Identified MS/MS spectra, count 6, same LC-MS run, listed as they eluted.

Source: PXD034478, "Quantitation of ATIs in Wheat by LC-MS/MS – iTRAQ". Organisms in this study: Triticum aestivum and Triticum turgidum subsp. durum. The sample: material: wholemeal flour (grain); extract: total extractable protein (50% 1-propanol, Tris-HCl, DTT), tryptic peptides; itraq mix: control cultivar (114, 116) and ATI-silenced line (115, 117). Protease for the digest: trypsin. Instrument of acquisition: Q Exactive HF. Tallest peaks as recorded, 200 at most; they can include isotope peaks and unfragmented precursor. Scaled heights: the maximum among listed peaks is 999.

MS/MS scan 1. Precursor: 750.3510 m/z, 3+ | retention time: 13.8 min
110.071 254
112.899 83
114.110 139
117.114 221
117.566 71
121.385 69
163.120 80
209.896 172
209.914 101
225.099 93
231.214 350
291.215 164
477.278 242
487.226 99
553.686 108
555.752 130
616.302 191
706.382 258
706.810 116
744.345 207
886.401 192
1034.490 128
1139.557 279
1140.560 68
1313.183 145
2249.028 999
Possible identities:
* (itraq4)-DTTTAHDSHSSGAMGTAGEK(itraq4) - good, 90%
Theoretical neutral mass: 2248.0270 Da
Mass error: +1.9 ppm
Fragment ions: 2249.028 (parent) | 1139.557 (y(11)) | 706.382 (y(6)) | 110.071 (imm(H)) | 477.278 (y(3)) | 117.114 (tag reporter) | 744.345 (parent-H2O^3+) | 886.401 (b(7)) | 616.302 (b(5)-H2O) | 291.215 (y(1)) | 114.110 (tag reporter) | 555.752 (b(9)^2+) | 706.810 (b(13)^2+) | 487.226 (b(8)^2+) | 225.099 (internal-SH) | 1140.560 (y(11) isotope)

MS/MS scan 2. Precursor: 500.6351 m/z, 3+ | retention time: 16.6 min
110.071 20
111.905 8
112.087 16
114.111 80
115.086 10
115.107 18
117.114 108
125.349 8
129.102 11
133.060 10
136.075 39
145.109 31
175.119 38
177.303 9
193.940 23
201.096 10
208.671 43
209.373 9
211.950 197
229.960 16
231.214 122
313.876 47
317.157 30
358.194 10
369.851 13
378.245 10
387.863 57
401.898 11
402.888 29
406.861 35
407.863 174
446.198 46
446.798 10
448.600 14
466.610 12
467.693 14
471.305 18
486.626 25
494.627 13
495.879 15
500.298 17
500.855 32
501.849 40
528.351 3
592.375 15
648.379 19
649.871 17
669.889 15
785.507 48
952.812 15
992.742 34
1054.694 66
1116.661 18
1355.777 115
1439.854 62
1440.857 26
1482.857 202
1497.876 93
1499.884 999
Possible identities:
* (itraq4)-GDELRPQLK(itraq4)R - good, 90%
Theoretical neutral mass: 1498.8823 Da
Mass error: +0.7 ppm
Fragment ions: 1499.884 (parent) | 117.114 (tag reporter) | 114.111 (tag reporter) | 1054.694 (y(7)) | 785.507 (y(5)) | 446.198 (b(3)) | 175.119 (y(1)) | 145.109 (cleaved tag) | 317.157 (b(2)) | 115.107 (tag reporter) | 471.305 (y(6)^2+) | 112.087 (imm(R-NH3)) | 592.375 (y(8)^2+) | 494.627 (parent-H2O^3+) | 358.194 (b(5)^2+)

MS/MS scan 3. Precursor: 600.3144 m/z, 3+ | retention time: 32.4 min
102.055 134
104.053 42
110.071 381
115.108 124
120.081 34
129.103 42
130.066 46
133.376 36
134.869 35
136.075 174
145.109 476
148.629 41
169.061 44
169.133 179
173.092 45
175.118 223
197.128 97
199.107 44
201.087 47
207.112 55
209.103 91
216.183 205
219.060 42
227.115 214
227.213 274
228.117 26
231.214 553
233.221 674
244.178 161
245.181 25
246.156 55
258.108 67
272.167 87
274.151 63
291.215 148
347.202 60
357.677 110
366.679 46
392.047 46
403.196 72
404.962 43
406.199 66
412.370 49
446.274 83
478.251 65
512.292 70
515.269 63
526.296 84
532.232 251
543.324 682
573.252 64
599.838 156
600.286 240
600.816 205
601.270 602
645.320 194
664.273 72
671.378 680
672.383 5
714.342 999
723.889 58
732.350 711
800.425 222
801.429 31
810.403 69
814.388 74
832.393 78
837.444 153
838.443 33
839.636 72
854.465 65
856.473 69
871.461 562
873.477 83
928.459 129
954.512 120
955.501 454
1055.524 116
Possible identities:
* (itraq4)-EEELSPVAEGAPVTAR - firm, 99%
Theoretical neutral mass: 1797.9230 Da
Mass error: -0.9 ppm
Fragment ions: 714.342 (b(5)-H2O) | 732.350 (b(5)) | 543.324 (y(5)) | 671.378 (y(7)) | 871.461 (y(9)) | 145.109 (cleaved tag) | 532.232 (b(3)) | 175.118 (y(1)) | 800.425 (y(8)) | 645.320 (b(4)) | 169.133 (internal-PV-CO) | 102.055 (imm(E)) | 928.459 (b(7)) | 115.108 (tag reporter) | 197.128 (internal-PV) | 272.167 (y(5)^2+) | 526.296 (y(5)-NH3) | 446.274 (y(4)) | 403.196 (b(2)) | 258.108 (internal-AEG) | 274.151 (b(1)) | 347.202 (y(3)) | 246.156 (y(2)) | 201.087 (internal-AE) | 173.092 (internal-TA) | 801.429 (y(8) isotope) | 672.383 (y(7) isotope)

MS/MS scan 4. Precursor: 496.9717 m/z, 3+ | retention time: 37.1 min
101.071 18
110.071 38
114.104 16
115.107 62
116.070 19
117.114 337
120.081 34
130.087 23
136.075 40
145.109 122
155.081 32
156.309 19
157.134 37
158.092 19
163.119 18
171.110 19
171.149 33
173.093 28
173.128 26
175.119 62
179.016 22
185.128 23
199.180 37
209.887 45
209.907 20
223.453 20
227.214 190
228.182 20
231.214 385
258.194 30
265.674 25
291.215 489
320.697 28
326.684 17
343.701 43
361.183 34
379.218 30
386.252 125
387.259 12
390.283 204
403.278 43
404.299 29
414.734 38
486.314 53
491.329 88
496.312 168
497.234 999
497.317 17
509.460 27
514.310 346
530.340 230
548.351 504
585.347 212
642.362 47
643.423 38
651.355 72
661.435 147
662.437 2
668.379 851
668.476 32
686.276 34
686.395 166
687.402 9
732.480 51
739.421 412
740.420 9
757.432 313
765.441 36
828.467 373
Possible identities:
* (itraq4)-LGAQATAALGTVK(itraq4) - firm, 99%
Theoretical neutral mass: 1487.8915 Da
Mass error: +1.2 ppm
Fragment ions: 668.379 (b(6)-H2O) | 548.351 (y(4)) | 291.215 (y(1)) | 739.421 (b(7)-H2O) | 828.467 (b(8)) | 514.310 (b(4)) | 117.114 (tag reporter) | 757.432 (b(7)) | 530.340 (y(4)-H2O) | 585.347 (b(5)) | 390.283 (y(2)) | 686.395 (b(6)) | 661.435 (y(5)) | 386.252 (b(3)) | 145.109 (cleaved tag) | 491.329 (y(3)) | 115.107 (tag reporter) | 486.314 (a(4)) | 732.480 (y(6)) | 643.423 (y(5)-H2O) | 157.134 (internal-AL-CO) | 155.081 (internal-AT-H2O) | 258.194 (b(1)) | 173.093 (internal-AT) | 265.674 (y(4)-H2O^2+) | 185.128 (internal-AL) | 101.071 (imm(Q)) | 114.104 (tag reporter) | 687.402 (b(6) isotope) | 740.420 (b(7)-H2O isotope) | 662.437 (y(5) isotope)

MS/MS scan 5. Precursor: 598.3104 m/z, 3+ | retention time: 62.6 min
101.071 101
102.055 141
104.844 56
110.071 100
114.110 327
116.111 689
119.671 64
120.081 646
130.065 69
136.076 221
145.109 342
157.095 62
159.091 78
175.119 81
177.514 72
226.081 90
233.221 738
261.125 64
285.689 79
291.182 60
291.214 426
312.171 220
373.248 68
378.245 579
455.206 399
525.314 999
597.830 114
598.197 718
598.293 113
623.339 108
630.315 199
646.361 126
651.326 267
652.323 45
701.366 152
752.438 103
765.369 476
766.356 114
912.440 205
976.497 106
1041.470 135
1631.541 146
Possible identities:
* (itraq4)-YM(ox)PVNFENIFSK(itraq4) - firm, 99%
Theoretical neutral mass: 1791.9109 Da
Mass error: -0.9 ppm
Fragment ions: 525.314 (y(3)) | 116.111 (tag reporter) | 120.081 (imm(F)) | 378.245 (y(2)) | 765.369 (b(5)) | 291.214 (y(1)) | 455.206 (b(2)) | 145.109 (cleaved tag) | 114.110 (tag reporter) | 651.326 (b(4)) | 136.076 (imm(Y)) | 912.440 (b(6)) | 701.366 (b(5)-CH4SO) | 102.055 (imm(E)) | 1041.470 (b(7)) | 752.438 (y(5))

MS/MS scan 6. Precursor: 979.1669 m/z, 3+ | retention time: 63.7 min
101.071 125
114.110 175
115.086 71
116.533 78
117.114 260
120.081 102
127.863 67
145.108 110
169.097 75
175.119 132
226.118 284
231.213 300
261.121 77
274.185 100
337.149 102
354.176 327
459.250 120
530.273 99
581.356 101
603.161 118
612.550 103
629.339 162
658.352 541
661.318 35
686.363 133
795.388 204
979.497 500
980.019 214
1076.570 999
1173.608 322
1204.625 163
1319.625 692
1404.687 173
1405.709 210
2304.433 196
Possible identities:
* (itraq4)-SLPTDPTTTNM(ox)LVAEQPAIFTGSEVR - good, 90%
Theoretical neutral mass: 2934.4766 Da
Mass error: +0.8 ppm
Fragment ions: 1076.570 (y(10)) | 1319.625 (b(11)) | 658.352 (b(5)) | 226.118 (internal-QP) | 117.114 (tag reporter) | 795.388 (y(7)) | 114.110 (tag reporter) | 1404.687 (y(13)) | 1204.625 (y(11)) | 175.119 (y(1)) | 101.071 (imm(Q)) | 145.108 (cleaved tag) | 120.081 (imm(F)) | 274.185 (y(2)) | 530.273 (y(10)-NH3^2+) | 169.097 (internal-PA)